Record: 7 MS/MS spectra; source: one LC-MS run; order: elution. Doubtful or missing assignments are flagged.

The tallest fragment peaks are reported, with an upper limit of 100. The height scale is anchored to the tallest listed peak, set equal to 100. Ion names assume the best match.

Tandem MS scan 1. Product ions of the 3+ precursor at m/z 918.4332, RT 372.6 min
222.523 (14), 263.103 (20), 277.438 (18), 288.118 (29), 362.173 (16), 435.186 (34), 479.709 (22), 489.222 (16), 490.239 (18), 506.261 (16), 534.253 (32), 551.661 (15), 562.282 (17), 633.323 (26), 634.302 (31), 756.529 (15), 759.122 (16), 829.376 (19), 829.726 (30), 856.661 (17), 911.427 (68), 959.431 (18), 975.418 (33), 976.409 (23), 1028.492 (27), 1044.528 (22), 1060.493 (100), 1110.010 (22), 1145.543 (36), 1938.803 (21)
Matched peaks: 263.103: int(DF), 288.118: b3, 435.186: b4, 490.239: y4, 506.261: a5, 534.253: b5, 633.323: b6, 634.302: y6, 975.418: y9, 1028.492: y20-CH4SO 2+, 1060.493: y20 2+, 1110.010: y21 2+
Top hit: ATDFVVPGPGKLEMSFTPEDGSAPM[+15.9949]R at M+1 - 0.90
Elemental formula: C120H186N30O40S2
Observed mass: 2752.278 Da (M+1 peak)

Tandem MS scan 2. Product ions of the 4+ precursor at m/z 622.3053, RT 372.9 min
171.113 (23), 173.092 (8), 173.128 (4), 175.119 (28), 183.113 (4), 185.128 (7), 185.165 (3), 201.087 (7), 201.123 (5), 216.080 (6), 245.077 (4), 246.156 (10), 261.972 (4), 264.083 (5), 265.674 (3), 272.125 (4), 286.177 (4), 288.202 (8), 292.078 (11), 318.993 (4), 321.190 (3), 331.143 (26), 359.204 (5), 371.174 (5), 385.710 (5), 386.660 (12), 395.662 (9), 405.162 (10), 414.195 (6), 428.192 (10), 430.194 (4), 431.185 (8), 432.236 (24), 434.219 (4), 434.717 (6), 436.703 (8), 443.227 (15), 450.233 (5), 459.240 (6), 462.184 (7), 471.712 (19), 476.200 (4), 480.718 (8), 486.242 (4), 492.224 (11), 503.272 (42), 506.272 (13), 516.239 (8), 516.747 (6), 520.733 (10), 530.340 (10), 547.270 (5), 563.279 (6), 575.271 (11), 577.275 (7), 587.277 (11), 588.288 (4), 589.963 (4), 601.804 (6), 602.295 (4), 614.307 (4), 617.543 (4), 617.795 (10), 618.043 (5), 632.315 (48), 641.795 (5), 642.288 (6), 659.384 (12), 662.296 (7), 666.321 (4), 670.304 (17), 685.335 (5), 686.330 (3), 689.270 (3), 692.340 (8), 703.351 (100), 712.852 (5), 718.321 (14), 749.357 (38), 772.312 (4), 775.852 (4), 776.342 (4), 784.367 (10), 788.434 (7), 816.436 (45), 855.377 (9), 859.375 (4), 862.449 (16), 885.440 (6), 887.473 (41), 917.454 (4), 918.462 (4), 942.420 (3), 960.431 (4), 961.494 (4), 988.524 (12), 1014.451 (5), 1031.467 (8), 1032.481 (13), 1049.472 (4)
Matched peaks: 175.119: y1, 265.674: y4 2+, 288.202: y2, 321.190: y5-H2O 2+, 385.710: y6-H2O 2+, 428.192: b7 2+, 450.233: y7-H2O 2+, 459.240: y7 2+, 492.224: b8 2+, 516.747: y8 2+, 520.733: b9 2+, 530.340: y4, 577.275: b10 2+, 587.277: b5, 601.804: y10 2+, 617.543: precursor-NH3 4+, 617.795: precursor-NH3 4+ 13C, 618.043: precursor-NH3 4+ 13C2, 641.795: b11 2+, 659.384: y5, 666.321: y11 2+, 670.304: b12 2+, 718.321: b6, 775.852: b14-NH3 2+, 784.367: b14 2+, 788.434: y6, 855.377: b7, 917.454: y7, 918.462: y7 13C, 1032.481: y8
Top hit: TRAEEMHQGLEGIDEEENKLR at M+2 - 0.90
Elemental formula: C101H166N32O39S
Observed mass: 2485.192 Da (M+2 peak)

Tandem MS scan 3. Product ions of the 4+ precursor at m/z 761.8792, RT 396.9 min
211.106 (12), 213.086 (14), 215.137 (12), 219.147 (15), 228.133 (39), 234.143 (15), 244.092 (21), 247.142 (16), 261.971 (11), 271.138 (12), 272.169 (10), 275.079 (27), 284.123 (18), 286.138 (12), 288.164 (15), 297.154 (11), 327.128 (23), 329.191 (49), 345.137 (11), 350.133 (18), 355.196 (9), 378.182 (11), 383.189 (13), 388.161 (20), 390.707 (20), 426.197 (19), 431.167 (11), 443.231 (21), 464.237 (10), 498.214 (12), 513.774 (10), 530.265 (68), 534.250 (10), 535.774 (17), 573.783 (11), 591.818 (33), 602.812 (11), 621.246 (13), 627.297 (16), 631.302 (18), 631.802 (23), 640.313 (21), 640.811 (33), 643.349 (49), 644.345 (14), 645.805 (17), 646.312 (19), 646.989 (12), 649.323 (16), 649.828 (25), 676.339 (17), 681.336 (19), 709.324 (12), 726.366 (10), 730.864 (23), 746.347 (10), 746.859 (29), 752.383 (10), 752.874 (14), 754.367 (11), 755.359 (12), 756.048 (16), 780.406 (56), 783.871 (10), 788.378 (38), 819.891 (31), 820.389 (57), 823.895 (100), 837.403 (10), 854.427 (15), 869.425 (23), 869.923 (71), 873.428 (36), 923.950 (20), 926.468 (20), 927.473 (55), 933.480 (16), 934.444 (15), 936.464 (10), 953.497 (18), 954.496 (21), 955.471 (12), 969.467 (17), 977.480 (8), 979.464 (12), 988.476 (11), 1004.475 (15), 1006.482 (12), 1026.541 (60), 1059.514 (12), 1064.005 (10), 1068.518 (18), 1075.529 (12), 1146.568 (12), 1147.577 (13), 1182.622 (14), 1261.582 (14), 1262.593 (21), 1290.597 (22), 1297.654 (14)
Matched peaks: 211.106: b2-NH3, 213.086: int(PD), 219.147: int(VF-CO), 228.133: b2, 244.092: int(DQ), 247.142: int(VF), 284.123: int(PDA), 286.138: int(DAV), 297.154: b3-H2O, 327.128: int(DQT-H2O), 329.191: y3, 345.137: int(DQT), 350.133: int(ADY), 383.189: b7-H2O 2+, 390.707: y7 2+, 426.197: b4-NH3, 443.231: y4, 464.237: y8 2+, 498.214: int(PDAVD), 513.774: y9 2+, 530.265: y5, 591.818: y11 2+, 640.313: b12-H2O 2+, 640.811: b12-NH3 2+, 643.349: y6, 649.323: b12 2+, 649.828: b12 2+ 13C, 730.864: y13 2+, 780.406: y7, 788.378: y14 2+, 823.895: y15 2+, 837.403: b8-NH3, 854.427: b8, 923.950: y17 2+, 927.473: y8, 936.464: b9-NH3, 953.497: b9, 954.496: b9 13C, 979.464: y18-NH3 2+, 1026.541: y9, 1068.518: b10, 1182.622: y11
Top hit: LNSQKPDAVDQTVADYDGVVFHISNPGR at M+2 - 0.95
Elemental formula: C132H204N38O45
Observed mass: 3043.488 Da (M+2 peak)

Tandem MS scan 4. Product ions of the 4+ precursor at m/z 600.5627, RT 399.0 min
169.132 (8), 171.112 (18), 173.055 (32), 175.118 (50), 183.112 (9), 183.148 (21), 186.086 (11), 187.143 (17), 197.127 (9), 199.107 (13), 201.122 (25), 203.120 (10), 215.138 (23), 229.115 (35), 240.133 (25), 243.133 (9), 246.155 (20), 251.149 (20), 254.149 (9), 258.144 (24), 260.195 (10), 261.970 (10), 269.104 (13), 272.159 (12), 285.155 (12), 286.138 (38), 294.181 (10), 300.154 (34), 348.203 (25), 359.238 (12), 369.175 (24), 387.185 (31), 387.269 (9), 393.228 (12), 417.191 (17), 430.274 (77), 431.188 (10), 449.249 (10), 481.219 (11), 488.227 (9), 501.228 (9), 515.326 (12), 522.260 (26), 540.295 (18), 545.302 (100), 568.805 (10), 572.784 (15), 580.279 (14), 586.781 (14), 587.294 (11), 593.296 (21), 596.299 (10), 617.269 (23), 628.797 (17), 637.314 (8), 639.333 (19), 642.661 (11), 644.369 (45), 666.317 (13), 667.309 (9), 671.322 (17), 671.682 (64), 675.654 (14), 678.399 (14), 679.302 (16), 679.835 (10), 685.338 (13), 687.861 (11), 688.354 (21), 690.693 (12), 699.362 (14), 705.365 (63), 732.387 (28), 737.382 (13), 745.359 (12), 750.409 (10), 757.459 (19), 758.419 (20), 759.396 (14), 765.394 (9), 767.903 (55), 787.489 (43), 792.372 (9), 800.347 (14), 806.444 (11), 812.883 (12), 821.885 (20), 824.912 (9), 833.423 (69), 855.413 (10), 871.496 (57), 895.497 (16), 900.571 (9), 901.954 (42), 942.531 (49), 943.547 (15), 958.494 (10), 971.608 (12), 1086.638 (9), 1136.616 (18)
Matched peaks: 187.143: y3 2+, 260.195: y2, 417.191: b3, 481.219: b8 2+, 488.227: b4, 617.269: b5, 666.317: b11 2+, 678.399: y6-NH3, 745.359: b6, 806.444: y7-H2O, 895.497: y8
Top hit: RMEAEKTDLEQAVAEHQGLLK at M+3 - 0.45
Observed mass: 2398.222 Da (M+3 peak)

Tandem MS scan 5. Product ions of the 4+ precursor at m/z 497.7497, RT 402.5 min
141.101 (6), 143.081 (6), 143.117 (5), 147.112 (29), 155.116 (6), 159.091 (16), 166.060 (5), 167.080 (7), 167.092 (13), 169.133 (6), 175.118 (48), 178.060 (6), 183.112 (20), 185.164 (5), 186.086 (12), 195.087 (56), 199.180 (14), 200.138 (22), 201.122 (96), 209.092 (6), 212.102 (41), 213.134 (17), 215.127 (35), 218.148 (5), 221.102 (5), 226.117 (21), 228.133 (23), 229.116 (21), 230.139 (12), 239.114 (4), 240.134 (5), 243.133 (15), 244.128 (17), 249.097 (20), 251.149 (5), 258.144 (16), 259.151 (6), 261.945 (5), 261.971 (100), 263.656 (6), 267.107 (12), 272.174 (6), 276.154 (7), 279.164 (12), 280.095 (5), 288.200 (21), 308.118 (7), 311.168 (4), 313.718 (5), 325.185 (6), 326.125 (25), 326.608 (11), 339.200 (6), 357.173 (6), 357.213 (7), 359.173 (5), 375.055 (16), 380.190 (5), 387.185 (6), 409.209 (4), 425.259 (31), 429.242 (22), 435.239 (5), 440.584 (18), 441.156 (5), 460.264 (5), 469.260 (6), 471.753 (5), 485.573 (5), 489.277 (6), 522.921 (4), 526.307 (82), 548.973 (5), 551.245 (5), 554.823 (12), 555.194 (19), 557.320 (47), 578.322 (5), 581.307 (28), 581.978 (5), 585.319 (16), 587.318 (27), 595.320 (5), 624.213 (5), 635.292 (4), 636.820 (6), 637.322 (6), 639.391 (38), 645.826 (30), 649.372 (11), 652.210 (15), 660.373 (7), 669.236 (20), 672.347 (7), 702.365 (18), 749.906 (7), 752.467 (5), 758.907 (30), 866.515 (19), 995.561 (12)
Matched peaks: 167.092: a2, 175.118: y1, 195.087: b2, 213.134: y3 2+, 263.656: y4 2+, 288.200: y2, 308.118: b3-H2O, 325.185: int(PNL), 326.125: b3, 326.608: b6-NH3 2+, 357.173: int(NLE), 425.259: y3, 440.584: y11 3+, 441.156: b4, 489.277: y8-H2O 2+, 526.307: y4, 554.823: y9 2+, 555.194: b5, 639.391: y5, 652.210: b6-NH3, 660.373: y11 2+, 669.236: b6, 752.467: y6, 866.515: y7, 995.561: y8
Top hit: GHMN[+0.9840]NNPNLENLLTHIR - 0.70 or GHMNN[+0.9840]NPNLENLLTHIR - 0.25
These differ only in where the modification sits.
Observed mass: 1986.970 Da

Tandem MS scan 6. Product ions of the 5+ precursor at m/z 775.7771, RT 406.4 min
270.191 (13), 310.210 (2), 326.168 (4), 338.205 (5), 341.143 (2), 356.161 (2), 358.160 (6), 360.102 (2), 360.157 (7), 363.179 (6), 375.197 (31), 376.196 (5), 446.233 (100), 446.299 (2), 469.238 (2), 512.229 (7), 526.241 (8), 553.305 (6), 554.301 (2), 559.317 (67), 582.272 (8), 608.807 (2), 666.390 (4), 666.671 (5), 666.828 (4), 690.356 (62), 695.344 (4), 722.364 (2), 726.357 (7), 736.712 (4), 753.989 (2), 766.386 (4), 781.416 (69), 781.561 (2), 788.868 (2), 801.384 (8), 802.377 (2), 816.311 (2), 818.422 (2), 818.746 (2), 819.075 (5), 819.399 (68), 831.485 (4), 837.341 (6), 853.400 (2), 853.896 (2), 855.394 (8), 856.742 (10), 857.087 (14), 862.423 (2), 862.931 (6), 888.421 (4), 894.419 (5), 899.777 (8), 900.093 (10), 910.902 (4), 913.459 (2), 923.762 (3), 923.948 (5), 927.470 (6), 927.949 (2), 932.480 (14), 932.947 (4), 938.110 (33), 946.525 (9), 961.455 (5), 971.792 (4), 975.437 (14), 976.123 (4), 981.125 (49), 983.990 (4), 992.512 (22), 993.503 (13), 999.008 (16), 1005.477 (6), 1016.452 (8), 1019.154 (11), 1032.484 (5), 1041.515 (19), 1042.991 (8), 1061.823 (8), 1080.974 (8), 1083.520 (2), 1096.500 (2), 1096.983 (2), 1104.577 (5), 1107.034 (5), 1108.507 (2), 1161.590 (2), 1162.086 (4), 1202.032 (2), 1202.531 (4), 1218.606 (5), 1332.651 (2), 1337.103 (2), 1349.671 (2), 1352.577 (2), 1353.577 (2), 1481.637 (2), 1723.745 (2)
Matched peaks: 270.191: b2, 326.168: int(IDP), 341.143: int(NPE), 358.160: int(EID), 360.102: int(DED), 360.157: int(IDM), 375.197: y3, 446.233: y4, 469.238: int(PENK), 512.229: int(PGEID), 553.305: b5, 559.317: y5, 666.390: b6, 666.828: b12 2+, 690.356: y6, 722.364: b13-NH3 2+, 781.416: b7, 801.384: y7-H2O, 802.377: y7-NH3, 819.399: y7, 932.480: y8, 938.110: b25 3+, 981.125: b26 3+, 992.512: b9, 999.008: b18 2+, 1061.823: b28 3+, 1161.590: b21 2+, 1162.086: b21 2+ 13C, 1218.606: b11, 1332.651: b12
Top hit: LRPGEIDPNPENKPARPDPIDMDEDEIEMLAEAR at M+2 - 0.99
Elemental formula: C163H262N46O59S2
Observed mass: 3873.849 Da (M+2 peak)

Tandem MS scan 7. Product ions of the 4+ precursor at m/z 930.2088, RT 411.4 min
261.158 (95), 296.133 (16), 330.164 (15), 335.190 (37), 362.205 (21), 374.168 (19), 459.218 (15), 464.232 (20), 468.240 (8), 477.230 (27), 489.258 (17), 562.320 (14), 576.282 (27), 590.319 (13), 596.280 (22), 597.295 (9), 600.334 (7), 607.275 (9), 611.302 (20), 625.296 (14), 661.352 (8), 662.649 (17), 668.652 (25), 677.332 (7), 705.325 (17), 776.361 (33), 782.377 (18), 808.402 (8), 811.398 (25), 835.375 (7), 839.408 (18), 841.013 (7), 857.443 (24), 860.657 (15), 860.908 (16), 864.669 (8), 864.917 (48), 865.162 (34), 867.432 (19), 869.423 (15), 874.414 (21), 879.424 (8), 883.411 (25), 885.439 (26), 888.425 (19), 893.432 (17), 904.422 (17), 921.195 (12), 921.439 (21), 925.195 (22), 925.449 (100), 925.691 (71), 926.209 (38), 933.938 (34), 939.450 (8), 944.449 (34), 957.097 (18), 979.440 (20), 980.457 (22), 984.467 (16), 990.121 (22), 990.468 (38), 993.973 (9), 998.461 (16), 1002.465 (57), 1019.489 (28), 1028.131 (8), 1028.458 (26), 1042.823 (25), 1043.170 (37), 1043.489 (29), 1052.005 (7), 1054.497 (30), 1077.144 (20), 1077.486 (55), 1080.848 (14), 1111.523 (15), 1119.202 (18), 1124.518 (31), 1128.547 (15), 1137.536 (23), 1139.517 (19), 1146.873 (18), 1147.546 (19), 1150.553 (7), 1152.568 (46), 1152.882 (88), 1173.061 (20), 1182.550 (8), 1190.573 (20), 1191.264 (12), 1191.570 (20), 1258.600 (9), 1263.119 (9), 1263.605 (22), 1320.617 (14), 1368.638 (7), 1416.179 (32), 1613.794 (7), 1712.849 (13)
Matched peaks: 261.158: b2, 296.133: int(ASH), 330.164: int(LTD), 335.190: y3, 362.205: b3, 374.168: int(PEF), 459.218: b4-H2O, 464.232: y4, 477.230: b4, 562.320: a5, 590.319: b5, 596.280: y10 2+, 611.302: y5, 661.352: b6, 668.652: y17 3+, 677.332: b12-H2O 2+, 782.377: y21 3+, 857.443: a8, 867.432: b8-H2O, 874.414: y15-H2O 2+, 883.411: y15 2+, 885.439: b8, 925.195: precursor-H2O 4+, 925.449: y8, 933.938: y16 2+, 944.449: y25 3+, 990.121: y26 3+, 993.973: y17-NH3 2+, 1002.465: y17 2+, 1042.823: y28 3+, 1043.489: y18-NH3 2+, 1052.005: y18 2+, 1054.497: y9, 1111.523: b10, 1128.547: y20-H2O 2+, 1137.536: y20 2+, 1152.568: y31 3+, 1173.061: y21 2+, 1190.573: b32 3+, 1191.570: y10, 1258.600: b11, 1263.119: b23 2+, 1320.617: y11, 1416.179: y25 2+, 1613.794: b15, 1712.849: b16
Top hit: FLTDLASHPEFIAGNVHTGFIQEHENSLFESTK at M+2 - 0.99
Elemental formula: C168H247N43O53
Observed mass: 3716.806 Da (M+2 peak)

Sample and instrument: The sample is from Trichoplax sp. H2. Metaproteomics of whole Trichoplax H2 animals hosting two intracellular bacterial symbionts. Pooled samples of 10 or 30 individuals were analysed to characterise symbiont physiology. No experimental contrast between conditions is designed. The sample: material: whole animals. The protease used was trypsin. These are HCD spectra acquired on Q Exactive.